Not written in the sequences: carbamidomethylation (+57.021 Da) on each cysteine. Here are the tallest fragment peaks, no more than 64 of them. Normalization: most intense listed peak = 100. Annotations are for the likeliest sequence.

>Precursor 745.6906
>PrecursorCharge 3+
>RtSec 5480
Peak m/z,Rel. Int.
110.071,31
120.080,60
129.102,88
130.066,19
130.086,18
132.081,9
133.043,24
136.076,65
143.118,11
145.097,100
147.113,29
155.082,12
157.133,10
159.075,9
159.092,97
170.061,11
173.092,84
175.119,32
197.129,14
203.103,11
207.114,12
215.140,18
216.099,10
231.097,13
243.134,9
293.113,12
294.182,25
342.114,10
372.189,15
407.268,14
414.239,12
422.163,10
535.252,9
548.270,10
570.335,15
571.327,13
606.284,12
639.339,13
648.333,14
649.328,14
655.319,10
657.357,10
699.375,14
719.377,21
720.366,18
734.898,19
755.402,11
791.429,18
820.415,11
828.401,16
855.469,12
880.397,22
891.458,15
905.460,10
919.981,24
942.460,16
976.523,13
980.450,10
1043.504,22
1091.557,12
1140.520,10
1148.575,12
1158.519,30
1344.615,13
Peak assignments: {"147.113": "y1", "294.182": "y2", "407.268": "y3", "570.335": "y4", "699.375": "y5", "828.401": "y6", "942.460": "y7", "1043.504": "y8", "1158.519": "y9", "1344.615": "y10", "173.092": "b2", "657.357": "b7", "820.415": "b8", "891.458": "b9", "129.102": "y1-H2O", "130.086": "y1-NH3", "1140.520": "y9-H2O", "155.082": "b2-H2O", "639.339": "b7-H2O", "145.097": "a2", "216.099": "internal TN", "293.113": "internal EY", "372.189": "internal GDKA", "120.080": "Imm-F", "136.076": "Imm-Y", "159.092": "Imm-W"}
Possible sequences:
  TALGDKAYAWDTNEEYLFK | 99%
PTMs: none
Calculated monoisotopic mass: 2234.0532 Da
Mass error: -1.4 ppm
Matched intensity: 60%
Backbone bonds with an ion: 13 of 18
Species: Homo sapiens
Stretches of unproven order: T1-A2, L3-A7

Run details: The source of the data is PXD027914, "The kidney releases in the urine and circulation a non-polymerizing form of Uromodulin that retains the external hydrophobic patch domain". Origin (species): Homo sapiens. Sample conditions: material: urine; method: Orbitrap Exploris 480, FAIMS 3 compensation voltages, 180 min gradient. The digest was prepared with trypsin. Method used for fragmentation: HCD.